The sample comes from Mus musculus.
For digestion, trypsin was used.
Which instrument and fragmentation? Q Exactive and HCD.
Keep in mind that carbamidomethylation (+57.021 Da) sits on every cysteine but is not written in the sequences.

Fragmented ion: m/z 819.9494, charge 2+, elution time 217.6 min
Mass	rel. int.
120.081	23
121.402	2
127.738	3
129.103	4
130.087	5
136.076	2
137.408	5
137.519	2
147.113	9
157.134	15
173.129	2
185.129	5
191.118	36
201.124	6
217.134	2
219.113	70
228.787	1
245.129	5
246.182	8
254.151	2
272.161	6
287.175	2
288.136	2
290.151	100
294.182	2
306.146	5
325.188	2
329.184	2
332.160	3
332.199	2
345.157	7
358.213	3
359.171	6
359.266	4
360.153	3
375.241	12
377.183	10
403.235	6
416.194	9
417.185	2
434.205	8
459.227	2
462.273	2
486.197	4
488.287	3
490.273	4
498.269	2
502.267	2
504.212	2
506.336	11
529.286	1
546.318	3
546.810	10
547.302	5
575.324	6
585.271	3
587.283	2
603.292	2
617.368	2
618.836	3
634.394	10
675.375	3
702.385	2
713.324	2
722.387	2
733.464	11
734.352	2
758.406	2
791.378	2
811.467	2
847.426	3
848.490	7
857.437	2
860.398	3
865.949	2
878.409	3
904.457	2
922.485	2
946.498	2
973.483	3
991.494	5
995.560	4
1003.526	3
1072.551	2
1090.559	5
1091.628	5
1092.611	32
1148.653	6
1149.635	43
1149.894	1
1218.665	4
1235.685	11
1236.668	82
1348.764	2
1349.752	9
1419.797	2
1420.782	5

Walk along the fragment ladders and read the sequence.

Given a precursor m/z of 819.9494 and a charge of 2+, the neutral mass equals 1637.884 Da.

y series, C-terminal residue first, counted from water plus a proton (19.018):
y1 147.113: +128.095 = K
y2 246.182: +99.069 = V
y3 359.266: +113.084 = L/I
y4 506.336: +147.070 = F
y5 634.394: +128.058 = Q
y6 733.464: +99.070 = V
y7 848.490: +115.026 = a gap consistent with D
y8 995.560: +147.070 = F
y9 1092.611: +97.051 = P
y10 1149.635: +57.024 = G
y11 1236.668: +87.033 = S
y12 1349.752: +113.084 = L/I
y13 1420.782: +71.030 = A
From the end of the y ladder to the whole peptide (MH+): 218.11 = possibly A + F (order not shown)

In the b series, reading runs from the N-terminus and begins at a proton (1.007):
b2 219.113: +218.106 = possibly A + F (order not shown)
b3 290.151: +71.038 = A
b4 403.235: +113.084 = L/I

That gives <218.106>ALSGPF<115.026>VQFLVK; these steps do not settle the rest. L stands for leucine or isoleucine, which have the same mass.

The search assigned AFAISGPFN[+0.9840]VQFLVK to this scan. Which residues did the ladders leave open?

218.106 Da is AF, whose residues add up to 218.106.
115.026 Da is N[+0.9840], whose residues add up to 115.027.
Whole peptide: calculated 1637.882 Da, measured 1637.884.

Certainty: high, 99%
Ions assigned: Imm-F 120.08 | y1-H2O+ 129.10 | y1-NH3+ 130.09 | y1+ 147.11 | AI-CO internal 157.13 | IS-CO internal 173.13 | AI internal 185.13 | a2+ 191.12 | IS internal 201.12 | PF-CO internal 217.13 | b2+ 219.11 | PF internal 245.13 | y2+ 246.18 | AIS-H2O internal 254.15 | AIS internal 272.16 | b3+ 290.15 | AISG internal 329.18 | FAI internal 332.20 | y3+ 359.27 | PFN[+0.9840] internal 360.15 | a4+ 375.24 | b4+ 403.24 | PFN[+0.9840]V internal 459.23 | VQFL internal 488.29 | y4+ 506.34 | y9++ 546.81 | y10++ 575.32 | PFN[+0.9840]VQ internal 587.28 | y5-NH3+ 617.37 | y11++ 618.84 | y5+ 634.39 | y12++ 675.38 | y13-NH3++ 702.39 | y6+ 733.46 | PFN[+0.9840]VQF internal 734.35 | y7+ 848.49 | y8+ 995.56 | y9+ 1092.61 | y10+ 1149.64 | y11-H2O+ 1218.67 | y11+ 1236.67 | y12+ 1349.75 | y13+ 1420.78